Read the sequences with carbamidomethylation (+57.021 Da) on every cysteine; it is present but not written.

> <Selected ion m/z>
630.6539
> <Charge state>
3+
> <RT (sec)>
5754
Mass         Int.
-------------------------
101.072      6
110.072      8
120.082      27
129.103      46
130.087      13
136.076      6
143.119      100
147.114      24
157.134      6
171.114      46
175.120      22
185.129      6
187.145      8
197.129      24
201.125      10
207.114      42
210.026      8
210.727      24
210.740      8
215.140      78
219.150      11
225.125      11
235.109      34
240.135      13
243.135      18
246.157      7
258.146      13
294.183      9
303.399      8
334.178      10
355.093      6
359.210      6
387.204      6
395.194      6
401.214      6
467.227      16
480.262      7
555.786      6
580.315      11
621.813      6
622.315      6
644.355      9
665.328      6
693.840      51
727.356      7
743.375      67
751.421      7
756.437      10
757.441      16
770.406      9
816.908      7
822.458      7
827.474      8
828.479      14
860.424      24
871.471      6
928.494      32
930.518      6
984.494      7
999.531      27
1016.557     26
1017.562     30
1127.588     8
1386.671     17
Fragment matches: y1 175.120, y3 467.227, y4 580.315, y5 743.375, y6 871.471, y7 928.494, y8 999.531, y9 1127.588, y10++ 621.813, y11++ 665.328, y12 1386.671, y12++ 693.840, y14++ 816.908, y15++ 860.424, b2 171.114, b3 258.146, y9-NH3++ 555.786, b3-H2O 240.135, b4-H2O 387.204, a2 143.119, int(SF-CO) 207.114, int(SF) 235.109, int(VSF) 334.178, immonium Q 101.072, immonium F 120.082, immonium Y 136.076, y10++ 13C 622.315
First choice: AVSFVGSDQAGKYIYER (near certain, 99%)
Modifications: none
Intensity explained: 55%
Bonds covered: 13 of 16
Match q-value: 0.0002
Stretches of unproven order: A1-V2, F4-V5, Y15-E16

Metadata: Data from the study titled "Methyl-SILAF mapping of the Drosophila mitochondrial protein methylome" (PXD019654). Sample: Drosophila melanogaster. Enzyme: trypsin. Method used for fragmentation: HCD.